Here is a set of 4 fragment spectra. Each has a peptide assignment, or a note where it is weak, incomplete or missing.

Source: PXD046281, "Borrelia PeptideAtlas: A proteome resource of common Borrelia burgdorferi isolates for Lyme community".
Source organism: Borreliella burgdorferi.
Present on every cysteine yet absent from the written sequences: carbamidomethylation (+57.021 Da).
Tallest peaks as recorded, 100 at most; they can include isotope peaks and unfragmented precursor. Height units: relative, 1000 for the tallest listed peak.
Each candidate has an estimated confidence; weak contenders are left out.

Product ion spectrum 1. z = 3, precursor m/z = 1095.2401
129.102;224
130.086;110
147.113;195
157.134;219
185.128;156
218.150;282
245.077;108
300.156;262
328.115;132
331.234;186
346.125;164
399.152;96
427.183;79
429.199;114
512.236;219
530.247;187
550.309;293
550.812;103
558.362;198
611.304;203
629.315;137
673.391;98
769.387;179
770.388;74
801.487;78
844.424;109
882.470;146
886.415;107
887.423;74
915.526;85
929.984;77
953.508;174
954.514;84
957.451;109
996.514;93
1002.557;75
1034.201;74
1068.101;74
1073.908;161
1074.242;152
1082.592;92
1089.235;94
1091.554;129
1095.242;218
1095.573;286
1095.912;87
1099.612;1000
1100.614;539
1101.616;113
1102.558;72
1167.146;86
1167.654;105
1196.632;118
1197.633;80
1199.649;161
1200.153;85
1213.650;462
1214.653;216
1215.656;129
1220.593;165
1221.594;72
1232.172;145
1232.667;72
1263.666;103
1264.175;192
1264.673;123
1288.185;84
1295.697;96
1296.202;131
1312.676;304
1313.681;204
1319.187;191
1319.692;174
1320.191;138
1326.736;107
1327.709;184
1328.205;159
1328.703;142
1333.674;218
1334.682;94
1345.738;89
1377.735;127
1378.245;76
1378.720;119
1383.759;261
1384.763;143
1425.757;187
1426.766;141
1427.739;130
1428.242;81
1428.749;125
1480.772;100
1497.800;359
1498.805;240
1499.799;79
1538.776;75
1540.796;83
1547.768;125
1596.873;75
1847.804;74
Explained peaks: 147.113 y1, 218.150 y2, 331.234 y3, 558.362 y5, 673.391 y6, 801.487 y7, 915.526 y8, 1002.557 y9, 1099.612 y10, 550.309 y10^2, 1326.736 y12, 1383.759 y13, 1497.800 y14, 1596.873 y15, 1263.666 y23^2, 1327.709 y24^2, 185.128 b2, 300.156 b3, 429.199 b4, 530.247 b5, 629.315 b6, 886.415 b8, 957.451 b9, 1312.676 b12, 1425.757 b13, 129.102 y1-18, 130.086 y1-17, 1082.592 y10-17, 1196.632 y11-17, 1480.772 y14-17, 1295.697 y24-64^2, 1319.187 y24-17^2, 1540.796 y28-18^2, 512.236 b5-18, 611.304 b6-18, 157.134 a2, 1089.235 precursor-17^3, 245.077 internal DE, 328.115 internal DET-18, 346.125 internal DET, 550.812 y10^2 isotope, 887.423 b8 isotope, 1100.614 y10 isotope, 1101.616 y10 2nd isotope, 1197.633 y11-17 isotope, 1264.175 y23^2 isotope, 1264.673 y23^2 2nd isotope, 1296.202 y24-64^2 isotope, 1313.681 b12 isotope, 1319.692 y24-17^2 isotope, 1320.191 y24-17^2 2nd isotope, 1328.205 y24^2 isotope, 1328.703 y24^2 2nd isotope, 1384.763 y13 isotope, 1426.766 b13 isotope, 1498.805 y14 isotope, 1499.799 y14 2nd isotope
Leading candidate: ALDETVQEAQKVLNM[Oxidation]VNGLNPSNKDQVLAK with an M+1 precursor - 0.85; alternatively ALDETVQEAQKVLN[Deamidated]M[Oxidation]VNGLNPSNKDQVLAK - 0.05
Modifications: oxidation on M15
Precursor neutral mass: 3282.698 Da (M+1 peak)

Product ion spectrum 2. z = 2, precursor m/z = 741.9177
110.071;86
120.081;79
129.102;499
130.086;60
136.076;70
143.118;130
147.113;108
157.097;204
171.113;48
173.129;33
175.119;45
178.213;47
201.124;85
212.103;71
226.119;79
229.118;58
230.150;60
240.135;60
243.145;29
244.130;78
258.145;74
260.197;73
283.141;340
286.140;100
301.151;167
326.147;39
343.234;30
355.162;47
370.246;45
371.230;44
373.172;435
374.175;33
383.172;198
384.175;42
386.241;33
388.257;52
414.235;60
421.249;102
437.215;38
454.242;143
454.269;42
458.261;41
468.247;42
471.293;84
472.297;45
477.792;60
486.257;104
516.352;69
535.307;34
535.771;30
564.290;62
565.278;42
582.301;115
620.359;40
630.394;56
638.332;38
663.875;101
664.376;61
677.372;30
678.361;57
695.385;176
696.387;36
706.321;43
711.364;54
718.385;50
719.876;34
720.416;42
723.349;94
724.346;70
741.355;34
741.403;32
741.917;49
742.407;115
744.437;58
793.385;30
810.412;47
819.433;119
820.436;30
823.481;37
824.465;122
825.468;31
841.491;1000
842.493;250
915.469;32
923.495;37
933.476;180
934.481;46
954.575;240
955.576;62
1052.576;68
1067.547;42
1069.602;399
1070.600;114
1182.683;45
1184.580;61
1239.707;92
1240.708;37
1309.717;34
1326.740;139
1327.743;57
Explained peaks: 147.113 y1, 260.197 y2, 388.257 y3, 516.352 y4, 630.394 y5, 744.437 y6, 841.491 y7, 421.249 y7^2, 954.575 y8, 477.792 y8^2, 1069.602 y9, 535.307 y9^2, 1182.683 y10, 1239.707 y11, 620.359 y11^2, 1326.740 y12, 663.875 y12^2, 129.102 y1-18, 130.086 y1-17, 370.246 y3-18, 371.230 y3-17, 824.465 y7-17, 1052.576 y9-17, 1309.717 y12-17, 240.135 internal SGI-18, 258.145 internal SGI, 286.140 internal GID, 326.147 internal PNN, 373.172 internal SGID, 454.242 internal PNNK, 582.301 internal PNNKQ, 695.385 internal PNNKQL, 374.175 internal SGID isotope, 664.376 y12^2 isotope, 696.387 internal PNNKQL isotope, 825.468 y7-17 isotope, 842.493 y7 isotope, 955.576 y8 isotope, 1070.600 y9 isotope, 1240.708 y11 isotope, 1327.743 y12 isotope
Leading candidate: [Acetyl]-ISGIDLPNNKQLK with an M+1 precursor - 0.99
Modifications: acetylation on the N-terminus
Precursor neutral mass: 1481.821 Da (M+1 peak)

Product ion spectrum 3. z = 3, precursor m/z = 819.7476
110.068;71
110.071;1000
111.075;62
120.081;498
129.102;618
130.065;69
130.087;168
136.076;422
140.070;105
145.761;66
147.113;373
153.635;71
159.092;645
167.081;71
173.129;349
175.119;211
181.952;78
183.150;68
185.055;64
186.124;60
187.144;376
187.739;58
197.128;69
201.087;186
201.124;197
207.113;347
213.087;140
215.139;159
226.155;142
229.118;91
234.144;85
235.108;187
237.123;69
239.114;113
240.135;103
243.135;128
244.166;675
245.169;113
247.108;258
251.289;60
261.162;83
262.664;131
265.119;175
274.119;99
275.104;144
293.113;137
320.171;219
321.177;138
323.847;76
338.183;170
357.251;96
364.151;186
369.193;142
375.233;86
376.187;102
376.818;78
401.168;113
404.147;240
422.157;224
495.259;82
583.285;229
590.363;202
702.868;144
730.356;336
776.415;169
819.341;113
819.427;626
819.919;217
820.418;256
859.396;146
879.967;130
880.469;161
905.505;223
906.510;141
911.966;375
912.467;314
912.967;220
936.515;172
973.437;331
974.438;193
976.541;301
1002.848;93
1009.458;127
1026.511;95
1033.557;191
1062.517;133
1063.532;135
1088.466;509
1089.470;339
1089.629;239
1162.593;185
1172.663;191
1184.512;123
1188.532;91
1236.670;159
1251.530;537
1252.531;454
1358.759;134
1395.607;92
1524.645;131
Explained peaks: nothing assigned
Leading candidate: unidentified
Precursor neutral mass: 2456.221 Da

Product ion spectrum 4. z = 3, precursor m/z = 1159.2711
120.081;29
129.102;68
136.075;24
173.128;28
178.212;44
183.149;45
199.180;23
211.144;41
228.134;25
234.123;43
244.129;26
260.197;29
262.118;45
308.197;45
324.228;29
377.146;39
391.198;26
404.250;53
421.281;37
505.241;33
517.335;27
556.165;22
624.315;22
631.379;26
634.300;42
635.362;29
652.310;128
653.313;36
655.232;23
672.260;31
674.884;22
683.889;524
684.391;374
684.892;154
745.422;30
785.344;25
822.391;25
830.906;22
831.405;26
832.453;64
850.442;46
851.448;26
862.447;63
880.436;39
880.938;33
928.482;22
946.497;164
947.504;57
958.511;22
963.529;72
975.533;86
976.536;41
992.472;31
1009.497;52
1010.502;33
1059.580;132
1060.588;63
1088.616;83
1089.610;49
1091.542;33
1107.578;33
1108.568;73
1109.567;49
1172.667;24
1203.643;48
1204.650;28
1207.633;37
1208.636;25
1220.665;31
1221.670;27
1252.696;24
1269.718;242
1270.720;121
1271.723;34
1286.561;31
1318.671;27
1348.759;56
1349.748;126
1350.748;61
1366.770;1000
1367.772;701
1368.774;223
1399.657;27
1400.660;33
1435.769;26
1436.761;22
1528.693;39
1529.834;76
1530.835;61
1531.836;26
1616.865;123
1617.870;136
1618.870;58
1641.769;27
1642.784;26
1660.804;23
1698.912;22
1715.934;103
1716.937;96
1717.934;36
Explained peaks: 260.197 y2, 404.250 y4, 517.335 y5, 631.379 y6, 745.422 y7, 832.453 y8, 946.497 y9, 1059.580 y10, 1172.667 y11, 1269.718 y12, 635.362 y12^2, 1366.770 y13, 683.889 y13^2, 1529.834 y14, 1616.865 y15, 1715.934 y16, 262.118 b2, 377.146 b3, 505.241 b4, 652.310 b5, 862.447 b7, 975.533 b8, 1088.616 b9, 1203.643 b10, 1318.671 b11, 1660.804 b14, 830.906 b14^2, 880.436 b15^2, 129.102 y1-18, 928.482 y9-18, 1252.696 y12-17, 1348.759 y13-18, 1349.748 y13-17, 674.884 y13-18^2, 1698.912 y16-17, 634.300 b5-18, 958.511 b8-17, 822.391 b14-17^2, 234.123 a2, 624.315 a5, 183.149 internal PL-28, 211.144 internal PL, 228.134 internal IN, 244.129 internal DK, 308.197 internal PPI, 324.228 internal PLL, 391.198 internal FDK, 421.281 internal PPII, 120.081 Imm-F, 136.075 Imm-Y, 653.313 b5 isotope, 684.391 y13^2 isotope, 684.892 y13^2 2nd isotope, 831.405 b14^2 isotope, 880.938 b15^2 isotope, 947.504 y9 isotope, 976.536 b8 isotope, 1060.588 y10 isotope, 1089.610 b9 isotope, 1204.650 b10 isotope, 1270.720 y12 isotope, 1271.723 y12 2nd isotope, 1350.748 y13-17 isotope, 1367.772 y13 isotope, 1368.774 y13 2nd isotope, 1530.835 y14 isotope, 1531.836 y14 2nd isotope, 1617.870 y15 isotope, 1618.870 y15 2nd isotope, 1716.937 y16 isotope, 1717.934 y16 2nd isotope
Leading candidate: NFDKFPLLLDDNNNVVSYPPIINSNNIGSLK with an M+1 precursor - 0.90
Modifications: none
Precursor neutral mass: 3474.791 Da (M+1 peak)